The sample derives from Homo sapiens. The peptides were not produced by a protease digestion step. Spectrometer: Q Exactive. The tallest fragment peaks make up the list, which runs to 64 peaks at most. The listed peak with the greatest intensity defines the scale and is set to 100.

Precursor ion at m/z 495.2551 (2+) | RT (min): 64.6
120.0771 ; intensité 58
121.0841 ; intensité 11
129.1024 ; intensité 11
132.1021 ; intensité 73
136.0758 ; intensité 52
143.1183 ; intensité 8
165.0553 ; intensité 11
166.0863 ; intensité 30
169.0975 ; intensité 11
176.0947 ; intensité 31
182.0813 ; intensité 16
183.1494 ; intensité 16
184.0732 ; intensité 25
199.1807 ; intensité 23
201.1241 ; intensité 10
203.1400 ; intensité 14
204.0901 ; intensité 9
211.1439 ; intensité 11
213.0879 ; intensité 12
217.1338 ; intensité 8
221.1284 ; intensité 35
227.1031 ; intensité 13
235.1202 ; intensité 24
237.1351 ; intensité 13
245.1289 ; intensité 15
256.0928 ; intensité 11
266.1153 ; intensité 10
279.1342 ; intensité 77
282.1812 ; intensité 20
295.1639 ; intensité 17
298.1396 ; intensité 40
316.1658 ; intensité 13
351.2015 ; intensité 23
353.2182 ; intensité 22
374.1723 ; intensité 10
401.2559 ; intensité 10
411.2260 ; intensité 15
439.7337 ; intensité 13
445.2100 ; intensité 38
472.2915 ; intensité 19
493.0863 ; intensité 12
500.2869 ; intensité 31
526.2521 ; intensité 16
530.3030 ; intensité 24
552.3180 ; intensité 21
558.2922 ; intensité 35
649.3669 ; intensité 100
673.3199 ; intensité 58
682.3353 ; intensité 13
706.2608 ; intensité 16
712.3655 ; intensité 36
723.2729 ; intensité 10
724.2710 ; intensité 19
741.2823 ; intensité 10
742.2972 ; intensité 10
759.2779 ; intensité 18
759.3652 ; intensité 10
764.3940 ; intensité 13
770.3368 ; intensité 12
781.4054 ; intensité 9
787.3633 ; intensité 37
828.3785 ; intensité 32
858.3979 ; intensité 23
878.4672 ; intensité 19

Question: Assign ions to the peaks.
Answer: 132.10 (y1), 203.14 (y2), 245.13 (b2), 374.17 (b3), 445.21 (b4), 558.29 (b5), 673.32 (b6), 787.36 (b7), 858.40 (b8), 770.34 (b7-NH3), 217.13 (a2), 759.37 (a7), 298.14 (internal-PEA), 411.23 (internal-PEAL), 526.25 (internal-PEALD)

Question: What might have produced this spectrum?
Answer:
* FPEALDNAL (98%)

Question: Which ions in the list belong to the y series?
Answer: y1 and y2.

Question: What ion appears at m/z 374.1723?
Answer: The signal at m/z 374.1723 corresponds to b3, namely the first 3 residues (FPE), charge 1+.

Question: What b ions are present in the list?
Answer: b2, b3, b4, b5, b6, b7 and b8.